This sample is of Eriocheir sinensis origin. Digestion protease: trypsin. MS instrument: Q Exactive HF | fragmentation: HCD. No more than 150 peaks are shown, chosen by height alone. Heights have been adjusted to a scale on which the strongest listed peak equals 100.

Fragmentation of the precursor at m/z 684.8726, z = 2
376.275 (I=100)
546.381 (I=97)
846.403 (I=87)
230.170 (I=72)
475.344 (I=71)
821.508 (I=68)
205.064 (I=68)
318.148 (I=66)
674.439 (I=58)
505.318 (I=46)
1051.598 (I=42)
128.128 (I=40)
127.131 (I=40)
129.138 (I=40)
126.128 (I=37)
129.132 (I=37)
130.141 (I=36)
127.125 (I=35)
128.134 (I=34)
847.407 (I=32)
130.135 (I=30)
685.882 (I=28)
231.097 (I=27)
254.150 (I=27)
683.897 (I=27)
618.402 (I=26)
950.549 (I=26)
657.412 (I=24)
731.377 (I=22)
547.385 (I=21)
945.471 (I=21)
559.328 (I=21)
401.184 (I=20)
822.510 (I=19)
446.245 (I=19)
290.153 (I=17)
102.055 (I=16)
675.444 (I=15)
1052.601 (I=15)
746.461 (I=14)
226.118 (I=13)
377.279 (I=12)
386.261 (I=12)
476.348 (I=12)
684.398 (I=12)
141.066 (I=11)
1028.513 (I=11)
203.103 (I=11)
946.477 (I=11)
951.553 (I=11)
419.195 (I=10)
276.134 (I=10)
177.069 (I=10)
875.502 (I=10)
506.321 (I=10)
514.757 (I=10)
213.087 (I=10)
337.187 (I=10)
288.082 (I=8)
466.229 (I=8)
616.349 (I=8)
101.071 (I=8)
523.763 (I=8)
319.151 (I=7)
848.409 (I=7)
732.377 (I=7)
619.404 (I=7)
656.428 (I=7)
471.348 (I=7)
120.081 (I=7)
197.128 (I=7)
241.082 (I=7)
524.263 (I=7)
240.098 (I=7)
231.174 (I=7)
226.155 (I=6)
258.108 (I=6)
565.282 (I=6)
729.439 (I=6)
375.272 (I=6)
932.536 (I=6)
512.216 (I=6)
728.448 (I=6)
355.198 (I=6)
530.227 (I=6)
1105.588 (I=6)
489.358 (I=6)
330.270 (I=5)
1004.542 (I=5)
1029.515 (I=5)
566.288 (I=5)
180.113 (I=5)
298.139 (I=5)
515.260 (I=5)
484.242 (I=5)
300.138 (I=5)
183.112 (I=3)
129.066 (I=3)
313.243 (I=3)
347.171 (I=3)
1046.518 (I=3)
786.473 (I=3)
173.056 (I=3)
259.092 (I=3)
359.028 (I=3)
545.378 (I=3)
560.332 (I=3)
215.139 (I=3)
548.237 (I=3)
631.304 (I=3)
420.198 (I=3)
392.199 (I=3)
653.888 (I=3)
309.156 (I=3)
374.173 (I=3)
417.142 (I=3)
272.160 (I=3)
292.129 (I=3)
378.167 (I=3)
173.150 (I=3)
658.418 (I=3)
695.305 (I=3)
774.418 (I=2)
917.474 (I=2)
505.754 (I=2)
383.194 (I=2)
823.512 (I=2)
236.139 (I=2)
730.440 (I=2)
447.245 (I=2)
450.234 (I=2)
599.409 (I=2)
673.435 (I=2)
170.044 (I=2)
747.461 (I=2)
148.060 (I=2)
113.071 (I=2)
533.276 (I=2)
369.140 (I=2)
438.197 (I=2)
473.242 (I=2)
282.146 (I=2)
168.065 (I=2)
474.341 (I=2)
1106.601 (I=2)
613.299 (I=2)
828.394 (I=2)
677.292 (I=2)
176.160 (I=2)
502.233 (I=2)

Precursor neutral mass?
M = (m/z − 1.00728) × 2 = 1367.731 Da.

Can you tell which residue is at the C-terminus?
Lysine, symbol K.

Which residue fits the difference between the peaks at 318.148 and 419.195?
Between the peaks lies a gap of 101.047, matching threonine (T), for which the residue mass is 101.048.

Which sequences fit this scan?
M(+15.99)GLTEFQAVK(+229.16)
Estimated confidence: very high, 99%

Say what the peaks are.
101.071  imm. Q
102.055  imm. E
120.081  imm. F
126.128  reporter ion
127.125  reporter ion
127.131  reporter ion
128.128  reporter ion
128.134  reporter ion
129.132  reporter ion
129.138  reporter ion
130.135  reporter ion
130.141  reporter ion
141.066  b2-CH4SO
177.069  a2
197.128  internal-LT-H2O
203.103  internal-TE-CO
205.064  b2
213.087  internal-TE-H2O
215.139  internal-LT
230.170  cleaved tag
231.097  internal-TE
231.174  cleaved tag M+1
254.150  b3-CH4SO
272.160  internal-GLT
276.134  internal-FQ
290.153  a3
300.138  b3-H2O
318.148  b3
319.151  b3 M+1
347.171  internal-FQA
355.198  b4-CH4SO
376.275  y1
377.279  y1 M+1
378.167  internal-TEF
401.184  b4-H2O
419.195  b4
420.198  b4 M+1
475.344  y2
476.348  y2 M+1
484.242  b5-CH4SO
530.227  b5-H2O
546.381  y3
547.385  y3 M+1
548.237  b5
631.304  b6-CH4SO
656.428  y4-H2O
657.412  y4-NH3
658.418  y4-NH3 M+1
674.439  y4
675.444  y4 M+1
677.292  b6-H2O
695.305  b6
821.508  y5
822.510  y5 M+1
823.512  y5 M+2
932.536  y6-H2O
950.549  y6
951.553  y6 M+1
1051.598  y7
1052.601  y7 M+1

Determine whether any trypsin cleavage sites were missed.
None present.

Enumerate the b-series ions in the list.
b2, b3, b4, b5 and b6.